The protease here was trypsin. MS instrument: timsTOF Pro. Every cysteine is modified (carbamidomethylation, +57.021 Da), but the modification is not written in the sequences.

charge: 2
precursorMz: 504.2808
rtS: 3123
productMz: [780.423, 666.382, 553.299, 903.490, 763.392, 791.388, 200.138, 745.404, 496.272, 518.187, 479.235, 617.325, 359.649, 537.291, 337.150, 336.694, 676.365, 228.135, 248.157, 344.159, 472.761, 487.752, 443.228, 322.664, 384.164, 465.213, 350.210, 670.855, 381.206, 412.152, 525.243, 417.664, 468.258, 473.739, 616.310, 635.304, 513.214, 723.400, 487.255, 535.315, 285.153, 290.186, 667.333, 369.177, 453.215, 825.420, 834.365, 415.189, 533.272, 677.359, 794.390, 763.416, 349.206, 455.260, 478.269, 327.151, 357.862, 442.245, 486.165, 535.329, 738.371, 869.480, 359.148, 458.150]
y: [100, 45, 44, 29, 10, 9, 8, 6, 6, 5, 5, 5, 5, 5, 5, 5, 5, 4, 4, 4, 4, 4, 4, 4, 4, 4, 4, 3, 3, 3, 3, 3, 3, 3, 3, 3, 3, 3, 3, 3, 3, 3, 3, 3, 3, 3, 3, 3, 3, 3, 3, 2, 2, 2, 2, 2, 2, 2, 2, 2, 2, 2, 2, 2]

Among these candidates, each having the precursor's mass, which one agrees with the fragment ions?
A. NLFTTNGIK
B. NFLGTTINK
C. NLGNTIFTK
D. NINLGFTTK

Answer: D (NINLGFTTK). Per candidate, the matched b and y ions number 2 for A, 1 for B, 5 for C and 8 for D.

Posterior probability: 0.99
Ions assigned: 200.138 a2; 228.135 b2; 248.157 y2; 285.153 int(NLG); 349.206 y3; 455.260 b4; 478.269 y4-H2O; 496.272 y4; 553.299 y5; 666.382 y6; 763.392 y7-NH3; 780.423 y7